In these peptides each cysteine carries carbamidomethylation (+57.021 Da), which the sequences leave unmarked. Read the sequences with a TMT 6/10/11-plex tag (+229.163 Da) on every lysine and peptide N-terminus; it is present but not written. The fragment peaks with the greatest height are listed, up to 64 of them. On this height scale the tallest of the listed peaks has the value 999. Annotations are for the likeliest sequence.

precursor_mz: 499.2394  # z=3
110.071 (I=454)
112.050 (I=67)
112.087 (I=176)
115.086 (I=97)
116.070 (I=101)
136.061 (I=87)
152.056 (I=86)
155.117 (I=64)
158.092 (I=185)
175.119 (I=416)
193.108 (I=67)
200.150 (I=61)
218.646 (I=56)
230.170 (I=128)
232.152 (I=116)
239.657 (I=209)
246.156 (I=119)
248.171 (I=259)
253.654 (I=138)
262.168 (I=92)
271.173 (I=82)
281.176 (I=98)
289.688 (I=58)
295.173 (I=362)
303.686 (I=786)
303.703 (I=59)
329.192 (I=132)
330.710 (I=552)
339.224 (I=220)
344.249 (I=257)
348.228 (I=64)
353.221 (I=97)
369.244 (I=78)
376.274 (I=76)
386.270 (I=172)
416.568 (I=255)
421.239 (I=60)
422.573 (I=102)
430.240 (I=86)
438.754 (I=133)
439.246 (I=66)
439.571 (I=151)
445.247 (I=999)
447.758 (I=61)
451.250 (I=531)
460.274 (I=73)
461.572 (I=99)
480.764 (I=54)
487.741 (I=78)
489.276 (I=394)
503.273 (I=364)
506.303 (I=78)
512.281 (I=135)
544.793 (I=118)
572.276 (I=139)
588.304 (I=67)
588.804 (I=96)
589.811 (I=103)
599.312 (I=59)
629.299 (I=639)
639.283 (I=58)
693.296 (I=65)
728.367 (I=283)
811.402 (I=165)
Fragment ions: 175.119 [y(1) +R], 246.156 [y(2) +A], 693.296 [y(7)], 386.270 [b(1) +R], 262.168 [b(2) 2+ +H], 487.741 [b(7) 2+], 158.092 [y(1)-NH3], 329.192 [y(3)-CH4SO], 572.276 [y(6)-CH4SO], 629.299 [y(7)-CH4SO], 728.367 [y(8)-CH4SO], 506.303 [b(2)-NH3], 253.654 [b(2)-NH3 2+], 303.686 [b(3)-H3PO4 2+], 353.221 [b(4)-H3PO4 2+], 438.754 [b(7)-H3PO4 2+], 503.273 [b(8)-H3PO4 2+], 110.071 [H immonium], 112.087 [R-NH3 immonium], 230.170 [whole tag]
Candidates:
1. RHT(+79.97)VGGGEM(+15.99)AR [almost certain]
Modified residues: phosphorylation on T3 and oxidation on M9
Elemental formula: C54[13C]4H100N20[15N]O21PS
Precursor mass error: -0.1 ppm
Intensity explained: 40%
Bonds covered: 6 of 10
Species: Homo sapiens
Order not shown by the fragments: T3-V4, E8-M9

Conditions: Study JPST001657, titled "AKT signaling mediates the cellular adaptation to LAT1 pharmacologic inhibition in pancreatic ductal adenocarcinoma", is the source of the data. The material is from Homo sapiens. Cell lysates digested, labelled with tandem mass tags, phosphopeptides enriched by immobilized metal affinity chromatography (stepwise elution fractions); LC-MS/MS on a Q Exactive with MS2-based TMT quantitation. Enzyme used for proteolysis: trypsin. Instrument = Q Exactive.